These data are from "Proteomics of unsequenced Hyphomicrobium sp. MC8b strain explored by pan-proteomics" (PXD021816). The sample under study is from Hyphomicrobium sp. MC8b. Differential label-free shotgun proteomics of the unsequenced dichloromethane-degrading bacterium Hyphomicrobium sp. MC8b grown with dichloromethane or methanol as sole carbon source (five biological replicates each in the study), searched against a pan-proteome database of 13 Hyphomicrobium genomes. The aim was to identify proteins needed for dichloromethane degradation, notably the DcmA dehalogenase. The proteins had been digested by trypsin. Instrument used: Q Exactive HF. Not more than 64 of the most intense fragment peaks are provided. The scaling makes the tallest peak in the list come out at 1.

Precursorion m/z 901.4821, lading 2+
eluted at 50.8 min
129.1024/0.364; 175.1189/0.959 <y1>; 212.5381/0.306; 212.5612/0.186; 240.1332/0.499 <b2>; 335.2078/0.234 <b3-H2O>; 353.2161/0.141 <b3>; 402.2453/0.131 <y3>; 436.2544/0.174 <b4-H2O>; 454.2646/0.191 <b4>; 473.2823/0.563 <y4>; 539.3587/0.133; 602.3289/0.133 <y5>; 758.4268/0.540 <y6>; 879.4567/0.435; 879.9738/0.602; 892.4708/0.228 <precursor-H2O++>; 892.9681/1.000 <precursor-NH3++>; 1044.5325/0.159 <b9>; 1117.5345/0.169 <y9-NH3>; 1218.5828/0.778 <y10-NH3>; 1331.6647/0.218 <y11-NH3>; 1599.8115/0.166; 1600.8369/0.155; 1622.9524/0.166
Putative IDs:
* [Gln->pyro-Glu]-QKLTITNFDREAQVR (prob. 0.99)
Mods: cyclisation to pyroglutamate on the N-terminus; Chemical formula: C78H128N24O25; Calculated mass: 1800.9482 Da; Mass error: +0.8 ppm; Matched intensity: 71%; Stretches of unproven order: Q1-K2, I5-D9, Q13-V14